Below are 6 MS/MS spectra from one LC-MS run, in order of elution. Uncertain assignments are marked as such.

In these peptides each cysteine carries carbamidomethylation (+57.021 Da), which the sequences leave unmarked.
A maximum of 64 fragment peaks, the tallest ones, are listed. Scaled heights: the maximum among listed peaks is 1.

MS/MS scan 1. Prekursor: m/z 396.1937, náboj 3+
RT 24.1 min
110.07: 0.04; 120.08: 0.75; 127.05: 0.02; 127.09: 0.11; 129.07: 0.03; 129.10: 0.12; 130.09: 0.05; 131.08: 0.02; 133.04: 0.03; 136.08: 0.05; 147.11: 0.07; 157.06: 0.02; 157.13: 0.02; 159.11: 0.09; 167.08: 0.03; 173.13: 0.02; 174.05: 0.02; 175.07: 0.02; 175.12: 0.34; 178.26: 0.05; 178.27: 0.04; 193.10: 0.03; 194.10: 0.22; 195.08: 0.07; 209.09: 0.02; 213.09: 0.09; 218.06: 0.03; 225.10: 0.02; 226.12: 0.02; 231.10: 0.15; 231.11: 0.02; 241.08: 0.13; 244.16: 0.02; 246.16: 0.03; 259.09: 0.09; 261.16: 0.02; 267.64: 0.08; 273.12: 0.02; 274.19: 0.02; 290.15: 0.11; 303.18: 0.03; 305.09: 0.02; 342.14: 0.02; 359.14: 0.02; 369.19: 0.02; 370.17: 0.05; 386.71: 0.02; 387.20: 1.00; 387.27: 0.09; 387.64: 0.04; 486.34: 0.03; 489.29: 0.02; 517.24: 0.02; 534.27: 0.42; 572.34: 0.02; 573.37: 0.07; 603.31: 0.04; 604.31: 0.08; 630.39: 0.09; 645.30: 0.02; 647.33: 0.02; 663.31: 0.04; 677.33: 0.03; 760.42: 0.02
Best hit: SDSHLSDALNK
Probability: 90%
Modifications: none
Elemental formula: C48H79N15O20
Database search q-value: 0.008
Source protein: Very long-chain specific acyl-CoA dehydrogenase, mitochondrial (ACADVL, A0A096P2M9)
Location: 52-62
Assignments: y1 = 147.11 | y2 = 261.16 | y2++ = 131.08 | y6 = 647.33 | y7 = 760.42 | y1-H2O = 129.10 | y1-NH3 = 130.09 | a2 = 175.07 | Imm-H = 110.07

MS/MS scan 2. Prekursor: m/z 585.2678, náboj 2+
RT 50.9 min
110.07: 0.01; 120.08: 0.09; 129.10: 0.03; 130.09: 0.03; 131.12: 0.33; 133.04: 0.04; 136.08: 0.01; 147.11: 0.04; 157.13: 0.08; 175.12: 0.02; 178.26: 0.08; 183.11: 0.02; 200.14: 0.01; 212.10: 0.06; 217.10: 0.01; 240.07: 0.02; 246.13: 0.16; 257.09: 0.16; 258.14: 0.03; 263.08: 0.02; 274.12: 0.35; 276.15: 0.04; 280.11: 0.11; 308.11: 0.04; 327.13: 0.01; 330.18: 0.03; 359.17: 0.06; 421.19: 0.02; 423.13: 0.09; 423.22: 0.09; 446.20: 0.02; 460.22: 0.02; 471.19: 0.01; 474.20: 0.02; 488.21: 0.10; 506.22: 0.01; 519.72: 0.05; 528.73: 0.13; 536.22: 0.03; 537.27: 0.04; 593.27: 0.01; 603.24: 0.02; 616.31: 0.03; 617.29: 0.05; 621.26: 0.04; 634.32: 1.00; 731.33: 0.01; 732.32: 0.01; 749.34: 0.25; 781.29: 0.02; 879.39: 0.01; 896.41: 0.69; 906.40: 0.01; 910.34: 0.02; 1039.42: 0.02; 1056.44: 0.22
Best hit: LCFDPNFEK
Probability: 99%
Modifications: only the fixed ones
Elemental formula: C53H76N12O16S
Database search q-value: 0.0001
Source protein: Glutathione S-transferase (GSTM2, A0A2I3LHQ0)
Location: 114-122
Assignments: y1 = 147.11 | y2 = 276.15 | y3 = 423.22 | y4 = 537.27 | y5 = 634.32 | y6 = 749.34 | y7 = 896.41 | y8 = 1056.44 | y8++ = 528.73 | b2 = 274.12 | b3 = 421.19 | b4 = 536.22 | y1-H2O = 129.10 | y1-NH3 = 130.09 | y2-H2O = 258.14 | y5-H2O = 616.31 | y5-NH3 = 617.29 | y6-H2O = 731.33 | y6-NH3 = 732.32 | y7-NH3 = 879.39 | y8-NH3 = 1039.42 | y8-H2O++ = 519.72 | a2 = 246.13 | int(PN) = 212.10 | int(CF-CO) = 280.11 | int(CF) = 308.11 | int(DPN) = 327.13 | int(PNF) = 359.17 | int(CFD) = 423.13 | int(FDPN) = 474.20 | int(PNFE) = 488.21 | Imm-F = 120.08 | Imm-C(cam) = 133.04

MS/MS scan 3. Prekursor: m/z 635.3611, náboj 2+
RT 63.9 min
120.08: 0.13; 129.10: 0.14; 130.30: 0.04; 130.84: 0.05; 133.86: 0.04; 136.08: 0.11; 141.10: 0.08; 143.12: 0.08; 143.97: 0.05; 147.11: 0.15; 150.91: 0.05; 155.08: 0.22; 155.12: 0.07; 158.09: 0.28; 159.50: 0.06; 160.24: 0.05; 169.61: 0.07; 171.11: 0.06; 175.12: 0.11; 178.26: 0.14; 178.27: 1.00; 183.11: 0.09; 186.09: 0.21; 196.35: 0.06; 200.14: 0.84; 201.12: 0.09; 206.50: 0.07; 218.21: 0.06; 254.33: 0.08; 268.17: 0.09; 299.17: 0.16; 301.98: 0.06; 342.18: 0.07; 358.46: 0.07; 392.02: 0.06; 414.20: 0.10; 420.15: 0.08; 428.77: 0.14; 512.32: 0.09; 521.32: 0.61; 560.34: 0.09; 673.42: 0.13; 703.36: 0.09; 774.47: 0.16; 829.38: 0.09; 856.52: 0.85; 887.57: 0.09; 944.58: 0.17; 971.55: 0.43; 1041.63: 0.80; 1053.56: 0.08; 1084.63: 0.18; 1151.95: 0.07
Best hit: NALDPTSVLLAR
Probability: 90%
Modifications: none
Elemental formula: C55H96N16O18
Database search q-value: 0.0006
Source protein: Lysosomal Pro-X carboxypeptidase (PRCP, A0A2I3MEX1)
Location: 483-494
Assignments: y1 = 175.12 | y8 = 856.52 | y8++ = 428.77 | y9 = 971.55 | y10 = 1084.63 | b2 = 186.09 | b3 = 299.17 | b4 = 414.20 | a2 = 158.09
Probably co-isolated: NIPGITLLNVSK [z=2] - y1 = 147.11 | y5 = 560.34 | y6 = 673.42 | y7 = 774.47 | y9 = 944.58 | y10 = 1041.63

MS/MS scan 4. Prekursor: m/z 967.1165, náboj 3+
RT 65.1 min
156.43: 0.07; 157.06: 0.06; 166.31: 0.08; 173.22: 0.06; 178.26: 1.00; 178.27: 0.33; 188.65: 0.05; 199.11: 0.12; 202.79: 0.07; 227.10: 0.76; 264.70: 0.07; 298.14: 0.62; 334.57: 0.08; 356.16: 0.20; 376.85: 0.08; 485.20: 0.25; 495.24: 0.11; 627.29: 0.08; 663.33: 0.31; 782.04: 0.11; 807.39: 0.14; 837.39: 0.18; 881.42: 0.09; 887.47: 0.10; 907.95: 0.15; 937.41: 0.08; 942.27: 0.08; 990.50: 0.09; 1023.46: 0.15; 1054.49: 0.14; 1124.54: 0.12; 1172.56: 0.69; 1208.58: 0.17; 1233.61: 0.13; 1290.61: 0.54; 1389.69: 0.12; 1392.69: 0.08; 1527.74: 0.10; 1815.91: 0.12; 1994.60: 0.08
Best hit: [Gln->pyro-Glu]-QFPEAPSCSVSISHVGPIADSSPASSSSK
Probability: 90%
Modifications: cyclisation to pyroglutamate on the N-terminus
Elemental formula: C123H191N33O46S
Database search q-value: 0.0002
Source protein: PHD finger protein 24 (PHF24, A0A096P197)
Location: 381-409
Assignments: y5 = 495.24 | y7 = 663.33 | y9 = 837.39 | y11 = 1023.46 | y14 = 1290.61 | y15 = 1389.69 | y17++ = 807.39 | y24++ = 1172.56 | b3 = 356.16 | b4 = 485.20 | int(PEA) = 298.14

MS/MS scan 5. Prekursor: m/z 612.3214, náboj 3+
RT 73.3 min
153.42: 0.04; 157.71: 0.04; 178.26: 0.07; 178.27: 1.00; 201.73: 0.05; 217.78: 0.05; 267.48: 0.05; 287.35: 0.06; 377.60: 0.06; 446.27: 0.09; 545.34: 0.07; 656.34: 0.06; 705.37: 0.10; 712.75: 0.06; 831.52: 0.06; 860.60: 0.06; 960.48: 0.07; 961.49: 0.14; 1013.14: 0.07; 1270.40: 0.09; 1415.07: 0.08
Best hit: GMTALLSSLGAQCVIASR
Probability: 60%
Assignments: y4 = 446.27 | y5 = 545.34 | y6 = 705.37 | y9 = 961.49 | b7-H2O = 656.34

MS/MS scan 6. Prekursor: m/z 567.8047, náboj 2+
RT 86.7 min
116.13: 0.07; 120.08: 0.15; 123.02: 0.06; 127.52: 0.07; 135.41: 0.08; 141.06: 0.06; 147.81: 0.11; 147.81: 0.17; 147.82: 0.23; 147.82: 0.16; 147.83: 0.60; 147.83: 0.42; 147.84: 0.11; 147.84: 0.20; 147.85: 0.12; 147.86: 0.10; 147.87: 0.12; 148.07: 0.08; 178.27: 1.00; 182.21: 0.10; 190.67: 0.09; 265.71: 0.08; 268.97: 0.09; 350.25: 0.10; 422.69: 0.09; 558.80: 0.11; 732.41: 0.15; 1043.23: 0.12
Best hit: FSPAEIETIK
Probability: 60%
Assignments: y6 = 732.41 | precursor-H2O++ = 558.80 | Imm-F = 120.08

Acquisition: Recorded for this sample: organism: Papio (baboon). The enzyme used for digestion was trypsin. Fragmentation by HCD; spectra measured on Orbitrap Fusion Lumos.